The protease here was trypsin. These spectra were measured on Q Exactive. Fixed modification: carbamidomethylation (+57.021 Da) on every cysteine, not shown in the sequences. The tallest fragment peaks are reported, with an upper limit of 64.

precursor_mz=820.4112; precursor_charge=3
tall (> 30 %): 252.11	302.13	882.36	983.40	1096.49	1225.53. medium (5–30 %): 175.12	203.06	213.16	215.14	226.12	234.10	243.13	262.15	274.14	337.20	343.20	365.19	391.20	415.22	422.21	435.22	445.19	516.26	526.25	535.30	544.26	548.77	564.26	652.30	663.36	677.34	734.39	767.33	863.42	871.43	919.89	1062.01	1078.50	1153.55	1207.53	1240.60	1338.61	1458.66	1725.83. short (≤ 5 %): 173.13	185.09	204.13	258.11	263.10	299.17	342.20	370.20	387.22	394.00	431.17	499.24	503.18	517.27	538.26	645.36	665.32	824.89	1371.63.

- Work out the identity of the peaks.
  y2 = 204.13; int APG = 226.12; b3-H2O = 234.10; b3 = 252.11; y3-NH3 = 274.14; int GLQ = 299.17; a4 = 337.20; b4 = 365.19; b5 = 422.21; y5 = 435.22; b6 = 535.30; y11++ = 548.77; y6 = 564.26; b7 = 663.36; y7 = 677.34; b8 = 734.39; y18++ = 863.42; y9 = 871.43; y12 = 1153.55; y13 = 1240.60; y14 = 1371.63; y15 = 1458.66; y18 = 1725.83

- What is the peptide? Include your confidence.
  GGHIGLQAPGLSMSGPQGHLESGSGK
Match probability: 99%